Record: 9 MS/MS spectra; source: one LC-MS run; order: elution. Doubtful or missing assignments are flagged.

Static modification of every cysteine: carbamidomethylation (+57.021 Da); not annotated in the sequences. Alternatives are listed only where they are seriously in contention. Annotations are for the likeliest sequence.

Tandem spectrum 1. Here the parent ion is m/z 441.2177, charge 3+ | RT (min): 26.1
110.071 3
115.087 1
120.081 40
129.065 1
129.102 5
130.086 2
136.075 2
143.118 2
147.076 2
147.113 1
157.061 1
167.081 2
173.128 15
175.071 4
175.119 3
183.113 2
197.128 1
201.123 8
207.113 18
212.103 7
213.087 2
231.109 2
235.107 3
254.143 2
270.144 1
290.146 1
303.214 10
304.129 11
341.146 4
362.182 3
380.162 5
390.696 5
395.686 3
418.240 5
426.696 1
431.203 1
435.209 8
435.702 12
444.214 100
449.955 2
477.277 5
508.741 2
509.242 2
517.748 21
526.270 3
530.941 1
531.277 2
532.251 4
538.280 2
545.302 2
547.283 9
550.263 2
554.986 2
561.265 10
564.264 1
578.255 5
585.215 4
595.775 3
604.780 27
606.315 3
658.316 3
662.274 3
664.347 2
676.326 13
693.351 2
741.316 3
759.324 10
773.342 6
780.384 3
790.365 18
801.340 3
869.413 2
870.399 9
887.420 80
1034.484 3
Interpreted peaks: 147.113 (y1 +K), 303.214 (y2 +R), 418.240 (y3 +D), 547.283 (y4 +E), 676.326 (y5 +E), 790.365 (y6 +N), 395.686 (y6 2+), 887.420 (y7 +P), 444.214 (y7 2+), 1034.484 (y8 +F), 517.748 (y8 2+), 561.265 (y9 2+ +S), 604.780 (y10 2+ +S), 201.123 (b2 +IS), 129.102 (y1-H2O), 130.086 (y1-NH3), 658.316 (y5-H2O), 773.342 (y6-NH3), 869.413 (y7-H2O), 870.399 (y7-NH3), 435.702 (y7-NH3 2+), 508.741 (y8-H2O 2+), 595.775 (y10-H2O 2+), 183.113 (b2-H2O), 270.144 (b3-H2O), 173.128 (a2), 435.209 (precursor-H2O 3+), 147.076 (internal SS-CO), 157.061 (internal SS-H2O), 175.071 (internal SS), 207.113 (internal SF-CO), 212.103 (internal PN), 235.107 (internal SF), 341.146 (internal PNE), 585.215 (internal PNEED), 741.316 (internal PNEEDR), 120.081 (imm. F), 509.242 (y8-H2O 2+ iso1)
First choice: ISSFPNEEDRK, 0.99
Monoisotopic mass: 1320.6310 Da | Precursor mass error: +0.2 ppm | Protein match: DNA polymerase kappa (POLK, Q9UBT6)

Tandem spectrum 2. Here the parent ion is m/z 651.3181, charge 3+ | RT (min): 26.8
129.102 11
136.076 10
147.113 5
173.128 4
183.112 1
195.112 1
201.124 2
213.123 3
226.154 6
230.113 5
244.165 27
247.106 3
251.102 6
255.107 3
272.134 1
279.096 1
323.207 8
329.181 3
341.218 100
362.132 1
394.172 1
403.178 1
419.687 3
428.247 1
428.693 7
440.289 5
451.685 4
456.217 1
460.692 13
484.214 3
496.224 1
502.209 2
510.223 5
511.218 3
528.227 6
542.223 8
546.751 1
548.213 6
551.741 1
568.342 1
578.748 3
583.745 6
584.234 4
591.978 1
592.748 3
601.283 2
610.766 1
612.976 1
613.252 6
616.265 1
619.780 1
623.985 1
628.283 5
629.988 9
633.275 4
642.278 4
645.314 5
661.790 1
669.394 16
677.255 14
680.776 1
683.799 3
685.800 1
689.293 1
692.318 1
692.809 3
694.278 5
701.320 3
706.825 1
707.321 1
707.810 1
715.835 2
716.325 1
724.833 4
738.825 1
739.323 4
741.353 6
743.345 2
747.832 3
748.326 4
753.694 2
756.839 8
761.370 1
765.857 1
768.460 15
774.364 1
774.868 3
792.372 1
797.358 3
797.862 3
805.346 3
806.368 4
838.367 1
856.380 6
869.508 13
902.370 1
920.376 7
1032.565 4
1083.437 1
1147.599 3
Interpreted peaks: 147.113 (y1 +K), 244.165 (y2 +P), 341.218 (y3 +P), 440.289 (y4 +V), 568.342 (y5 +Q), 669.394 (y6 +T), 768.460 (y7 +V), 869.508 (y8 +T), 1032.565 (y9 +Y), 1147.599 (y10 +D), 612.976 (y15 3+), 272.134 (b2 +DR), 548.213 (b4 +M(ox)E), 677.255 (b5 +E), 805.346 (b6 +K), 403.178 (b6 2+), 920.376 (b7 +D), 460.692 (b7 2+), 1083.437 (b8 +Y), 542.223 (b8 2+), 592.748 (b9 2+ +T), 642.278 (b10 2+ +V), 692.809 (b11 2+ +T), 756.839 (b12 2+ +Q), 806.368 (b13 2+ +V), 129.102 (y1-H2O), 226.154 (y2-H2O), 323.207 (y3-H2O), 255.107 (b2-NH3), 484.214 (b4-CH4SO), 613.252 (b5-CH4SO), 741.353 (b6-CH4SO), 394.172 (b6-H2O 2+), 856.380 (b7-CH4SO), 902.370 (b7-H2O), 451.685 (b7-H2O 2+), 583.745 (b9-H2O 2+), 584.234 (b9-NH3 2+), 633.275 (b10-H2O 2+), 683.799 (b11-H2O 2+), 747.832 (b12-H2O 2+), 748.326 (b12-NH3 2+), 797.358 (b13-H2O 2+), 797.862 (b13-NH3 2+), 629.988 (precursor-CH4SO 3+), 645.314 (precursor-H2O 3+), 173.128 (internal TV-CO), 183.112 (internal TV-H2O), 195.112 (internal PP), 201.124 (internal TV), 230.113 (internal TQ), 251.102 (internal DY-CO), 279.096 (internal DY), 329.181 (internal VTQ), 428.247 (internal VTQV), 136.076 (imm. Y)
First choice: DRM(ox)EEKDYTVTQVPPK, 0.99
Monoisotopic mass: 1950.9357 Da | Precursor mass error: -1.6 ppm | Protein match: BTB/POZ domain-containing protein KCTD17 (KCTD17, Q8N5Z5)

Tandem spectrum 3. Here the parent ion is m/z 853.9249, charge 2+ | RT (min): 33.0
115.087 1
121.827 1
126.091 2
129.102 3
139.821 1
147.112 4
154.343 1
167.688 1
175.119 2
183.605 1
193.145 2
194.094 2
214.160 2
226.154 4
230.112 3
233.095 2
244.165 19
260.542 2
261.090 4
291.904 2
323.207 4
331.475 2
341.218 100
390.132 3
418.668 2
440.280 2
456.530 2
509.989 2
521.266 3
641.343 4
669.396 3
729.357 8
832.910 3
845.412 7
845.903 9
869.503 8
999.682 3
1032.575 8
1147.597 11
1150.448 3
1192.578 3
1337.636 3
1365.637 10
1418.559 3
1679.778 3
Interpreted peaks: 147.112 (y1 +K), 244.165 (y2 +P), 341.218 (y3 +P), 669.396 (y6 +TQV), 869.503 (y8 +TV), 1032.575 (y9 +Y), 1147.597 (y10 +D), 261.090 (b2 +ME), 390.132 (b3 +E), 129.102 (y1-H2O), 226.154 (y2-H2O), 323.207 (y3-H2O), 233.095 (a2), 845.412 (precursor-NH3 2+), 230.112 (internal TQ), 126.091 (imm. K(ac)-NH3)
First choice: MEEK(ac)DYTVTQVPPK, 0.50; (ac)-MEEKDYTVTQVPPK, 0.40
Protein match: BTB/POZ domain-containing protein KCTD17 (KCTD17, Q8N5Z5)

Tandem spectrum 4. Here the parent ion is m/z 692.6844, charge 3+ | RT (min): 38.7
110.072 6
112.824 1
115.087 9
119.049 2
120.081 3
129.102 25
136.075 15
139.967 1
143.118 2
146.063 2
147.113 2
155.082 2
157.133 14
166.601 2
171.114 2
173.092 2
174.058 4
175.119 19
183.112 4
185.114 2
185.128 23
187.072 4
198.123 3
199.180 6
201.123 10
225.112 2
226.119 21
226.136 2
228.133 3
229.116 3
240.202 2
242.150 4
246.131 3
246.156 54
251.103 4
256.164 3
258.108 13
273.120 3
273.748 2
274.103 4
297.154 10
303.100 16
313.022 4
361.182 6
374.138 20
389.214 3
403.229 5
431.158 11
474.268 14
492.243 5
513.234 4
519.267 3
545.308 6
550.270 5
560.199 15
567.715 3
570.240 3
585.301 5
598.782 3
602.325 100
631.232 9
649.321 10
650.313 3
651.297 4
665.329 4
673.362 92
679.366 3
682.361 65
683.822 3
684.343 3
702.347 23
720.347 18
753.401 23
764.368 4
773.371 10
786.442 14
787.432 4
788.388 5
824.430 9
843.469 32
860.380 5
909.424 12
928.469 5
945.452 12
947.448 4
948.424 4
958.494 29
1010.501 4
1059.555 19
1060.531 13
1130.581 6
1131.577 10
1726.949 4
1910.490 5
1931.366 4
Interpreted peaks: 175.119 (y1 +R), 246.156 (y2 +A), 361.182 (y3 +D), 474.268 (y4 +L), 545.308 (y5 +A), 602.325 (y6 +G), 673.362 (y7 +A), 786.442 (y8 +L), 843.469 (y9 +G), 958.494 (y10 +D), 1059.555 (y11 +T), 1130.581 (y12 +A), 229.116 (b2 +EV), 649.321 (b5 +KYE), 720.347 (b6 +A), 945.452 (b8 +PQ), 585.301 (y6-NH3), 702.347 (b6-H2O), 550.270 (b10-H2O 2+), 201.123 (a2), 143.118 (internal GL-CO), 155.082 (internal AT-H2O), 157.133 (internal LA-CO), 171.114 (internal GL), 173.092 (internal AT), 185.128 (internal LA), 187.072 (internal DA), 198.123 (internal PQ-CO), 226.119 (internal PQ), 242.150 (internal GLA), 274.103 (internal TDG), 297.154 (internal APQ), 492.243 (internal KYEA), 136.075 (imm. Y), 1131.577 (y12 iso1)
First choice: EVKYEAPQATDGLAGALDAR isolated at M+1, 0.90
Monoisotopic mass: 2074.0331 Da | Protein match: Target of Myb1 membrane trafficking protein (TOM1, O60784)

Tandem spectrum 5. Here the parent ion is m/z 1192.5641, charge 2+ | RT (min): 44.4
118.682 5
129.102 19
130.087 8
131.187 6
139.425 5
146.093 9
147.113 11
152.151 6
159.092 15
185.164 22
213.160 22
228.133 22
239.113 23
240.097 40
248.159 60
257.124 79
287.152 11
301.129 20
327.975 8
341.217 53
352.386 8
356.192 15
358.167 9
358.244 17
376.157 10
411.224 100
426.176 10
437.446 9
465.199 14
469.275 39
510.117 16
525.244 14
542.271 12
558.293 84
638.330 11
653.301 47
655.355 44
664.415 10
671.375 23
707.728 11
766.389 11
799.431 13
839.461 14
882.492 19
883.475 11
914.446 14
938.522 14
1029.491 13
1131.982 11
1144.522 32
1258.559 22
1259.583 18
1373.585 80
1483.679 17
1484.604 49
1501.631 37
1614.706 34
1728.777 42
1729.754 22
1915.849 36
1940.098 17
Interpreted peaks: 147.113 (y1 +K), 248.159 (y2 +T), 411.224 (y3 +Y), 558.293 (y4 +F), 671.375 (y5 +L), 799.431 (y6 +Q), 1029.491 (y8 +DD), 1144.522 (y9 +D), 1258.559 (y10 +N), 1373.585 (y11 +D), 1501.631 (y12 +Q), 1614.706 (y13 +L), 1728.777 (y14 +N), 213.160 (b2 +IV), 341.217 (b3 +Q), 469.275 (b4 +Q), 655.355 (b5 +W), 882.492 (b7 +NL), 129.102 (y1-H2O), 130.087 (y1-NH3), 1484.604 (y12-NH3), 638.330 (b5-NH3), 185.164 (a2), 228.133 (internal VQ), 257.124 (internal QQ), 301.129 (internal WN), 356.192 (internal VQQ), 542.271 (internal VQQW), 159.092 (imm. W)
First choice: IVQQWNLQDNDDDQLFYTK isolated at M+1, 0.90
Monoisotopic mass: 2382.1128 Da | Protein match: Procollagen-lysine,2-oxoglutarate 5-dioxygenase 2 (PLOD2, O00469)

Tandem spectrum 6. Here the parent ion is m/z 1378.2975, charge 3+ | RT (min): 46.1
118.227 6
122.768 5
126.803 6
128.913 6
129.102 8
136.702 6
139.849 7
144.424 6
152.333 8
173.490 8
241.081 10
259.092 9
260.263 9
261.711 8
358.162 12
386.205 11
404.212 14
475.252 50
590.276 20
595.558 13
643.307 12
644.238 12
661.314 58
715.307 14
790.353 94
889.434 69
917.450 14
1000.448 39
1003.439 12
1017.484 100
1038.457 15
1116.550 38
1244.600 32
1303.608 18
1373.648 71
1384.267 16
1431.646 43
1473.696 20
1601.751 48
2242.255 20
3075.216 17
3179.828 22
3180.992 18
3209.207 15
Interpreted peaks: 404.212 (y3 +QEK), 475.252 (y4 +A), 590.276 (y5 +D), 661.314 (y6 +A), 790.353 (y7 +E), 889.434 (y8 +V), 1017.484 (y9 +Q), 1116.550 (y10 +V), 1244.600 (y11 +Q), 1373.648 (y12 +E), 1601.751 (y14 +EV), 917.450 (b8), 1303.608 (b11 +EEQ), 1431.646 (b12 +Q), 129.102 (y1-H2O), 386.205 (y3-H2O), 643.307 (y6-H2O), 1000.448 (y9-NH3), 241.081 (internal EE-H2O), 259.092 (internal EE), 358.162 (internal EEV)
First choice: TKSTEEQLEEQQQQEEEVEEVEVEQVQVEADAQEK isolated at M+1, 0.65; TKSTEEQLEEQQQQ(deam)EEEVEEVEVEQVQVEADAQEK, 0.15; TKSTEEQLEEQQQ(deam)QEEEVEEVEVEQVQVEADAQEK, 0.10
Protein match: BTB/POZ domain-containing protein KCTD17 (KCTD17, Q8N5Z5)

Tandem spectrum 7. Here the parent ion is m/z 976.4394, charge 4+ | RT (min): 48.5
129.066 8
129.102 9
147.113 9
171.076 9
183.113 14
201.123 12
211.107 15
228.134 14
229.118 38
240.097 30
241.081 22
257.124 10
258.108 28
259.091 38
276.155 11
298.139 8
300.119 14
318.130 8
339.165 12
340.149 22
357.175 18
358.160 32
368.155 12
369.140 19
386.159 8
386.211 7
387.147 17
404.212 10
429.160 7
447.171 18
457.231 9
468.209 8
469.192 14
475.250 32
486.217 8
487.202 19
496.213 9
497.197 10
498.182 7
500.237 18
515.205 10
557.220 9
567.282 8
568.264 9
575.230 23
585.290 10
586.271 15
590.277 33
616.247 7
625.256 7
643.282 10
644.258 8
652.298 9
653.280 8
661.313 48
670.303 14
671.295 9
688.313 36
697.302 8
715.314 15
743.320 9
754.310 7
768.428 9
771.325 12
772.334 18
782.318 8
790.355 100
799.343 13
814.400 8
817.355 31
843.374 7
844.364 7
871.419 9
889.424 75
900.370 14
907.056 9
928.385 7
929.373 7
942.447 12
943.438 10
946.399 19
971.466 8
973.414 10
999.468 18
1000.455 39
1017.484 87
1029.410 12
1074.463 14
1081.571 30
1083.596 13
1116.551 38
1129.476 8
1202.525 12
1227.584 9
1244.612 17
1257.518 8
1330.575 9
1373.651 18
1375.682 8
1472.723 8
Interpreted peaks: 147.113 (y1 +K), 276.155 (y2 +E), 404.212 (y3 +Q), 475.250 (y4 +A), 590.277 (y5 +D), 661.313 (y6 +A), 790.355 (y7 +E), 889.424 (y8 +V), 1017.484 (y9 +Q), 1116.551 (y10 +V), 1244.612 (y11 +Q), 1373.651 (y12 +E), 1472.723 (y13 +V), 318.130 (b3 +STE), 447.171 (b4 +E), 575.230 (b5 +Q), 688.313 (b6 +L), 817.355 (b7 +E), 946.399 (b8 +E), 1074.463 (b9 +Q), 1202.525 (b10 +Q), 1330.575 (b11 +Q), 129.102 (y1-H2O), 871.419 (y8-H2O), 999.468 (y9-H2O), 1000.455 (y9-NH3), 500.237 (y9-H2O 2+), 1227.584 (y11-NH3), 171.076 (b2-H2O), 300.119 (b3-H2O), 429.160 (b4-H2O), 557.220 (b5-H2O), 670.303 (b6-H2O), 799.343 (b7-H2O), 928.385 (b8-H2O), 929.373 (b8-NH3), 201.123 (internal EV-CO), 211.107 (internal EV-H2O), 228.134 (internal QV), 229.118 (internal EV), 240.097 (internal EQ-H2O), 241.081 (internal EE-H2O), 257.124 (internal QQ), 258.108 (internal EQ), 259.091 (internal EE), 339.165 (internal VEQ-H2O), 340.149 (internal EEV-H2O), 357.175 (internal VEQ), 358.160 (internal EEV), 457.231 (internal VEEV), 486.217 (internal EVEQ), 487.202 (internal EEEV), 515.205 (internal EEQQ)
First choice: STEEQLEEQQQQEEEVEEVEVEQVQVEADAQEK, 0.99
Monoisotopic mass: 3901.7349 Da | Precursor mass error: -1.6 ppm | Protein match: BTB/POZ domain-containing protein KCTD17 (KCTD17, Q8N5Z5)

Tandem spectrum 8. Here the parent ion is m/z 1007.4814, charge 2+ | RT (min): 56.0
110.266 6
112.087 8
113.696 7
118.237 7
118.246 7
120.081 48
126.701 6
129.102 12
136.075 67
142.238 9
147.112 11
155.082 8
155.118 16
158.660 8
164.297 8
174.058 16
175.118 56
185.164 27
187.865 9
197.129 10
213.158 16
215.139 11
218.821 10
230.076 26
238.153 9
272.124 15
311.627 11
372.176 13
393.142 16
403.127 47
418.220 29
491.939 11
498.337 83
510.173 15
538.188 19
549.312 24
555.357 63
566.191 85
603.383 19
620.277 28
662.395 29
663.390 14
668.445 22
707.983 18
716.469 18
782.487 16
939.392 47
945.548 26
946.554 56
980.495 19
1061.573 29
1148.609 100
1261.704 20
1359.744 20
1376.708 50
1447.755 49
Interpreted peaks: 175.118 (y1 +R), 603.383 (y5), 716.469 (y6 +L), 946.554 (y8 +TE), 1061.573 (y9 +D), 1148.609 (y10 +S), 1261.704 (y11 +L), 1376.708 (y12 +D), 1447.755 (y13 +A), 393.142 (internal DNY), 112.087 (imm. R-NH3), 136.075 (imm. Y)
First choice: (carb)-MDNYADLSDTELTTLLR, 0.90
Monoisotopic mass: 2012.9361 Da | Precursor mass error: +6.0 ppm | Protein match: Emerin (EMD, P50402)

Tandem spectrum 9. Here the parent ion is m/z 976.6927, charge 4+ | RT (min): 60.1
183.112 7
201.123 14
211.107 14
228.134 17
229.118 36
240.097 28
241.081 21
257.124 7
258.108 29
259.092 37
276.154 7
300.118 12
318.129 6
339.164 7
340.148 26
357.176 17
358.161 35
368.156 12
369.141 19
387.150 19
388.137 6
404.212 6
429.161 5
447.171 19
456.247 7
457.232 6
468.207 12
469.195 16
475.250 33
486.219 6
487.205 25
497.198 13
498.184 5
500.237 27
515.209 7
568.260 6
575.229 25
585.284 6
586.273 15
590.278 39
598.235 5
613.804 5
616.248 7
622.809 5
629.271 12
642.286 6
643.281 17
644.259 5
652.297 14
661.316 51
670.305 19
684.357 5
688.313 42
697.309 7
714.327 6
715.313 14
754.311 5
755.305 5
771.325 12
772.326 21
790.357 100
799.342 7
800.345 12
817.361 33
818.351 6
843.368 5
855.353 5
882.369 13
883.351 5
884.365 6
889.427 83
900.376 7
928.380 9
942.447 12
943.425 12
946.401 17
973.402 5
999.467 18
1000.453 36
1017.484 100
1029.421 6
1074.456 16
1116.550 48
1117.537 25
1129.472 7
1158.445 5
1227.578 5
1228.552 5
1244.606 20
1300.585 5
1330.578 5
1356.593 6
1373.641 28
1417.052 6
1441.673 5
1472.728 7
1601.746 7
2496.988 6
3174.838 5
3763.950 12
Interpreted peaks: 276.154 (y2 +EK), 404.212 (y3 +Q), 475.250 (y4 +A), 590.278 (y5 +D), 661.316 (y6 +A), 790.357 (y7 +E), 889.427 (y8 +V), 1017.484 (y9 +Q), 1116.550 (y10 +V), 1244.606 (y11 +Q), 622.809 (y11 2+), 1373.641 (y12 +E), 1472.728 (y13 +V), 1601.746 (y14 +E), 318.129 (b3 +STE), 447.171 (b4 +E), 575.229 (b5 +Q), 688.313 (b6 +L), 817.361 (b7 +E), 946.401 (b8 +E), 1074.456 (b9 +Q), 1330.578 (b11 +QQ), 999.467 (y9-H2O), 1000.453 (y9-NH3), 500.237 (y9-H2O 2+), 1227.578 (y11-NH3), 613.804 (y11-H2O 2+), 300.118 (b3-H2O), 429.161 (b4-H2O), 670.305 (b6-H2O), 799.342 (b7-H2O), 928.380 (b8-H2O), 201.123 (internal EV-CO), 211.107 (internal EV-H2O), 228.134 (internal QV), 229.118 (internal EV), 240.097 (internal EQ-H2O), 241.081 (internal EE-H2O), 257.124 (internal QQ), 258.108 (internal EQ), 259.092 (internal EE), 339.164 (internal VEQ-H2O), 340.148 (internal EEV-H2O), 357.176 (internal VEQ), 358.161 (internal EEV), 369.141 (internal EEQ-H2O), 387.150 (internal EEQ), 388.137 (internal EEE), 456.247 (internal VEQV), 457.232 (internal VEEV), 486.219 (internal EVEQ), 487.205 (internal EEEV), 515.209 (internal EEQQ), 800.345 (b7-H2O iso1)
First choice: STEEQLEEQQQQEEEVEEVEVEQVQVEADAQEK isolated at M+1, 0.90
Monoisotopic mass: 3901.7349 Da | Protein match: BTB/POZ domain-containing protein KCTD17 (KCTD17, Q8N5Z5)

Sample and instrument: Species of origin: Homo sapiens. Digest: trypsin. How were the ions fragmented? By HCD.